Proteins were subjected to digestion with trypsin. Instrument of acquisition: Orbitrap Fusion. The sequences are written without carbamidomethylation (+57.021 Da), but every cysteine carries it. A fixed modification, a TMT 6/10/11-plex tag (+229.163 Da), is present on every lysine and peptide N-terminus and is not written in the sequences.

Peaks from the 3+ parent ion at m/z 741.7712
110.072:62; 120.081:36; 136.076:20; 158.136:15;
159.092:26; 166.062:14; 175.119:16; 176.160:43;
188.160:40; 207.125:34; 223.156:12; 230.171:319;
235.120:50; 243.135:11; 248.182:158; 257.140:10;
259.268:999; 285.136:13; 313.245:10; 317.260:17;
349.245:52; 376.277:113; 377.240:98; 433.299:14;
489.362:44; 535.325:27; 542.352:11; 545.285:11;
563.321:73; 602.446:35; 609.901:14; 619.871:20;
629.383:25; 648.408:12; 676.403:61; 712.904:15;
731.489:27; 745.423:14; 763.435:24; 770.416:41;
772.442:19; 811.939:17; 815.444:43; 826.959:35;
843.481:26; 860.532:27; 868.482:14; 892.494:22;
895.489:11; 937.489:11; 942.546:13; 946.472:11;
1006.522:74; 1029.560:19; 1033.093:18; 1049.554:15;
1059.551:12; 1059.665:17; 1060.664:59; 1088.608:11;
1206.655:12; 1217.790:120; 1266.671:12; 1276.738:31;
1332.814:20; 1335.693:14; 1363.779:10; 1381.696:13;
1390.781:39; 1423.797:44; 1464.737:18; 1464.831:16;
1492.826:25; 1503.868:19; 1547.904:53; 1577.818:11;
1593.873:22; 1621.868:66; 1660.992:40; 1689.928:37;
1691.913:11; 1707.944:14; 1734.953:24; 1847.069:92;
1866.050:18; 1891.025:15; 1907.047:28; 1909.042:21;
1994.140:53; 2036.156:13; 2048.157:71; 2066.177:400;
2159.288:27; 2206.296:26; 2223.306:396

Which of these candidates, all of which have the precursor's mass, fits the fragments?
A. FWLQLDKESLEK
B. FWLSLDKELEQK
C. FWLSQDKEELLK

C; FWLSQDKEELLK. Number of matched b and y ions: 7 for A, 8 for B and 19 for C.

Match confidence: confident, 99%
Fragment ions:
imm F: 120.081
imm W: 159.092
whole tag: 230.171
a1: 349.245
y1: 376.277
b1: 377.240
y2: 489.362
a2: 535.325
b2: 563.321
y3: 602.446
a3: 648.408
b3: 676.403
y4: 731.489
b4-H2O: 745.423
b4: 763.435
y5: 860.532
b6: 1006.522
y6: 1217.790
y7: 1332.814
b7: 1363.779
a8: 1464.831
b8: 1492.826
y9: 1547.904
a9: 1593.873
b9: 1621.868
y10: 1660.992
b10: 1734.953
y11: 1847.069
prec: 2223.306